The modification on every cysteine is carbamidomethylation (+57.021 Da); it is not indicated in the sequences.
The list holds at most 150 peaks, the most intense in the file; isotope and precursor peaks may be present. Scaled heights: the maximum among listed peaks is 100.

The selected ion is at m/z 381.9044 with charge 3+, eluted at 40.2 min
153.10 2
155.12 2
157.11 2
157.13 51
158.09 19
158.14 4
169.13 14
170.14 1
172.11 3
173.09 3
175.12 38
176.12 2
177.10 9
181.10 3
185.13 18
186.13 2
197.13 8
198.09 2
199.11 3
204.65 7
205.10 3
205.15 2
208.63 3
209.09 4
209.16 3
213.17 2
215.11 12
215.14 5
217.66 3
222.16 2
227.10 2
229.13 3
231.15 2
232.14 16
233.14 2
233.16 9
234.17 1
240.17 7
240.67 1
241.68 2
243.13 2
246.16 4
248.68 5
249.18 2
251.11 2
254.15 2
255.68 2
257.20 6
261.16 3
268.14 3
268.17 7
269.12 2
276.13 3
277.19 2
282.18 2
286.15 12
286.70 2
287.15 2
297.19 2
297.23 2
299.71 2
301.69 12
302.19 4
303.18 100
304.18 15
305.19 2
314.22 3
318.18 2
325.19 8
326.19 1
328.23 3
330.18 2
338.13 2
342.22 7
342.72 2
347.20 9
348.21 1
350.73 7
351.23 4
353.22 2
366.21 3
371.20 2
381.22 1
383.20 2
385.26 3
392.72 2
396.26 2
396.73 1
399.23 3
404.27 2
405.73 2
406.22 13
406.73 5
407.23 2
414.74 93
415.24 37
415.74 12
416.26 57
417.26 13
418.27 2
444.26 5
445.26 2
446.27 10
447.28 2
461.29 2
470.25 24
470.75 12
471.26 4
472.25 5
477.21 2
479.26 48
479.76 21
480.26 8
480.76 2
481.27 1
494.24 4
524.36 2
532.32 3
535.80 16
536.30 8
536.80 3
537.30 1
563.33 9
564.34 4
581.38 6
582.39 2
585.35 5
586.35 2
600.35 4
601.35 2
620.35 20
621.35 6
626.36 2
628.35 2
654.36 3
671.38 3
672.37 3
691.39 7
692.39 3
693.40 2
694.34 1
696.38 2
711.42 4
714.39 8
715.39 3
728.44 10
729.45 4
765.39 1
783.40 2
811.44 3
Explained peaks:
157.11  y1-H2O
158.09  y1-NH3
175.12  y1
176.12  y1 M+1
208.63  y4++
215.11  y2-NH3
232.14  y2
233.14  y2 M+1
240.17  b2-NH3
257.20  b2
268.17  PVA internal
276.13  AGF internal
286.15  y3-NH3
287.15  y3-NH3 M+1
303.18  y3
304.18  y3 M+1
318.18  GFI internal
325.19  PVAG internal
326.19  PVAG internal M+1
396.26  KPVA internal
399.23  y4-NH3
416.26  y4
417.26  y4 M+1
418.27  y4 M+2
444.26  y9++
472.25  PVAGF internal
524.36  b5
563.33  y5
581.38  b6
620.35  y6
621.35  y6 M+1
691.39  y7
692.39  y7 M+1
693.40  y7 M+2
711.42  b7-NH3
728.44  b7
729.45  b7 M+1
Sequence: KKPVAGFIAGR
Match confidence: high, 99%
Alternative assignments: nothing close
Intensity explained: 38%
Cleavages seen: 8 of 10
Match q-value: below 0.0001
Species: Ruegeria pomeroyi
Precursor neutral mass: 1142.691 Da
Order not fixed by the main ion series: P3-V4

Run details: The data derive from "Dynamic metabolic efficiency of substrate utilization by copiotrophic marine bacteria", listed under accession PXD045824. The study's record names Alteromonas macleodii and Ruegeria pomeroyi DSS-3. Sample conditions: strain: DSS-3; material: cells; medium: glucose + acetate. Proteolysis was carried out with trypsin. MS/MS acquired on Orbitrap Fusion.